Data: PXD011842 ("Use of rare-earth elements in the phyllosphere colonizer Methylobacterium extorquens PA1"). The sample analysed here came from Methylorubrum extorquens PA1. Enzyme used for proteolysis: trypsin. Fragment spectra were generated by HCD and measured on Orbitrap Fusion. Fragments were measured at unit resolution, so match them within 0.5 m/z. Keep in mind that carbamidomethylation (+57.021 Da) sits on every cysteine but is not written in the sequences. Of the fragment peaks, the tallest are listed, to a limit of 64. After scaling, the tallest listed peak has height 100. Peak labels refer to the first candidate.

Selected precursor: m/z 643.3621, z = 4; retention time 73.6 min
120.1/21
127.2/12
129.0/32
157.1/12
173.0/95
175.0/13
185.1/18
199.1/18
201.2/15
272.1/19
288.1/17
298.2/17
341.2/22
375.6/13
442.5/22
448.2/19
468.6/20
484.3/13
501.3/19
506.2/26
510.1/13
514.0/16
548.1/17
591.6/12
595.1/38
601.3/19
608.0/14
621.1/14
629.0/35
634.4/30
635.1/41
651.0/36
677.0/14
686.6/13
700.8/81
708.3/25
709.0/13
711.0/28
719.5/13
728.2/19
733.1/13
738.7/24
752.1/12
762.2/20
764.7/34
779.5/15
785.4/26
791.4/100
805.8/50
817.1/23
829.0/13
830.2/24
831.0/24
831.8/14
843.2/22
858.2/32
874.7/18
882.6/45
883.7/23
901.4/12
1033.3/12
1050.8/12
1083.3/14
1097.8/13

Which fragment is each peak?
imm(F) (120.1), y1-H2O (157.1), a2 (173.0), y1 (175.0), b2 (201.2), b3 (288.1), b4-H2O (341.2), y4-NH3 (484.3), y4 (501.3), y13++ or b20+++ (634.4), y20+++ (677.0), y21+++ (700.8), y14++ (708.3), y15++ (764.7), y8 (785.4), y16++ (829.0), y9 (882.6), y9 13C (883.7)

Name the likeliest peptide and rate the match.
SLSAIADAKGEIFSGLKPGGVAVINR
ID confidence: near certain, 99%

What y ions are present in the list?
y1, y4, y8, y9, y14, y15, y16, y20 and y21.

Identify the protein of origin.
UDP-N-acetylmuramoyl-tripeptide--D-alanyl-D-alanine ligase (murF, A0AAX3WEB3), residues 206 to 231.

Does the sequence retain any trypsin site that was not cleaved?
Missed sites: 1, after K9.

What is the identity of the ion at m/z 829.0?
The peak at m/z 829.0 belongs to y16++, i.e. the last 16 residues (EIFSGLKPGGVAVINR), charge 2+.